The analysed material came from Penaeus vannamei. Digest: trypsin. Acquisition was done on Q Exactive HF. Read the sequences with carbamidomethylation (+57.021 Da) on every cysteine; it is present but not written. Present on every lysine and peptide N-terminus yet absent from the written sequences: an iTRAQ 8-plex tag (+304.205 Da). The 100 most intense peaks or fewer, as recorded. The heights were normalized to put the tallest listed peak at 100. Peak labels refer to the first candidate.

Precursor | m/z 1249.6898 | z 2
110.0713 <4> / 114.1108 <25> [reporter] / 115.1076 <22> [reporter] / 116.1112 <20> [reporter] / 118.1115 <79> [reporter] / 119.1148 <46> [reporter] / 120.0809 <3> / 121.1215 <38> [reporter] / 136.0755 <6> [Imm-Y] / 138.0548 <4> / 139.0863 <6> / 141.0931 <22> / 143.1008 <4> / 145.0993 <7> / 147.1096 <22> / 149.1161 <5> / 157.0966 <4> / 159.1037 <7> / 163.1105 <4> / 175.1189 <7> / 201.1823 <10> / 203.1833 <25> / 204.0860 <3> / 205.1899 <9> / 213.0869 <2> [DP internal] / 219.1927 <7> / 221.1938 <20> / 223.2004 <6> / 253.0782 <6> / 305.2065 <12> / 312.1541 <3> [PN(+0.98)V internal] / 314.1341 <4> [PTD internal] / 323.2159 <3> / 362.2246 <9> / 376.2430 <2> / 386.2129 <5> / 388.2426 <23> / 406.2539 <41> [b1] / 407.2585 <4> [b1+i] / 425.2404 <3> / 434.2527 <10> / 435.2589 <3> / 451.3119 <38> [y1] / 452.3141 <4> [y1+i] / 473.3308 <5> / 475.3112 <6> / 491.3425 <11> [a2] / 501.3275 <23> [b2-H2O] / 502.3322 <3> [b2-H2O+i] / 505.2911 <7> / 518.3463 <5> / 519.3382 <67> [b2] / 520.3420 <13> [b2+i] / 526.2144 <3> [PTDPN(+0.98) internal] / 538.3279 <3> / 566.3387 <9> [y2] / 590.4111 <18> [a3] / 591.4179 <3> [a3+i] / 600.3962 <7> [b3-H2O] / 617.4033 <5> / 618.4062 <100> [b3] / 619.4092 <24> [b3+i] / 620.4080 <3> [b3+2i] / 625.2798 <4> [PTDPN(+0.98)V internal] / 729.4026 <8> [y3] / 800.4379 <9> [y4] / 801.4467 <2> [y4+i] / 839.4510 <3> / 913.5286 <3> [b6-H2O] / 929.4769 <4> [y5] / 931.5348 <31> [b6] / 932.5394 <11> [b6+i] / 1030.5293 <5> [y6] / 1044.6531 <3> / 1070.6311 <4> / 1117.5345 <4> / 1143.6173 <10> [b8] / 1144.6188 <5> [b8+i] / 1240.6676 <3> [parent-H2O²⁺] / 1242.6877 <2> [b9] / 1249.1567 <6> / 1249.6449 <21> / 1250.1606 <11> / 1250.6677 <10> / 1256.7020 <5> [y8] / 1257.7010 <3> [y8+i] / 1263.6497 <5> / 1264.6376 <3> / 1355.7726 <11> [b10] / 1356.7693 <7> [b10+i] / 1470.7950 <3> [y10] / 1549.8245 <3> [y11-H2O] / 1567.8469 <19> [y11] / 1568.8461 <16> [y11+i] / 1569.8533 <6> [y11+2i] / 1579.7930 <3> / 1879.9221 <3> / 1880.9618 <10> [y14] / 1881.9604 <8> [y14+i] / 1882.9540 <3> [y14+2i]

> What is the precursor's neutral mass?
The calculation (m/z − 1.00728) × 2 returns 2497.365 Da.

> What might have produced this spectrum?
#1 TIVPTDPN(+0.98)VILTEAYDK - 95%